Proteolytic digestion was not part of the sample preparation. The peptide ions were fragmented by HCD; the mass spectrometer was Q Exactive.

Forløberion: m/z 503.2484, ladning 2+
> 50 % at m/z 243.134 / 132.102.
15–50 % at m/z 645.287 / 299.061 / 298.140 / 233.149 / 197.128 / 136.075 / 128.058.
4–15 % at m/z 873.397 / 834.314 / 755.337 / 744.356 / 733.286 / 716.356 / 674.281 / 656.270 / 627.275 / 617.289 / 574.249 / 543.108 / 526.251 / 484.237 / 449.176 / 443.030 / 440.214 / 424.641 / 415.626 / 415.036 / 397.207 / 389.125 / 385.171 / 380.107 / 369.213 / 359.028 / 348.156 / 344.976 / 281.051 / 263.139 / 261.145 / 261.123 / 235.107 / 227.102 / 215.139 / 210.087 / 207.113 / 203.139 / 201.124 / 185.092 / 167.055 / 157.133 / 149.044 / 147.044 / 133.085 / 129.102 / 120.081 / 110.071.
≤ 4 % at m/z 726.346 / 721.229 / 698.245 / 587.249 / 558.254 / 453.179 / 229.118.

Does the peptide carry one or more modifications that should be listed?
Yes, the peptide bears oxidation on M1.

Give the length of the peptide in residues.
The peptide is 9 residues long.

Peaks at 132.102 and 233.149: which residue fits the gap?
For a gap of 101.047, the match is threonine (T), with residue mass 101.048.

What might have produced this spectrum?
M[Oxidation]PNLDSVTL
Confidence: 99%

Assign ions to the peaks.
m/z 132.102: y1 +L
m/z 233.149: y2 +T
m/z 587.249: b5
m/z 674.281: b6 +S
m/z 215.139: y2-H2O
m/z 656.270: b6-H2O
m/z 755.337: b7-H2O
m/z 440.214: internal PNLD

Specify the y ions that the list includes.
y1 and y2.

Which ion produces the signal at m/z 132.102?
m/z 132.102 = y1; the last residue (L), charge 1+.

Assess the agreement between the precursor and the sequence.
Taking 503.2497 as the calculated m/z, the error equals -2.6 ppm.

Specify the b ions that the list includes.
b5 and b6.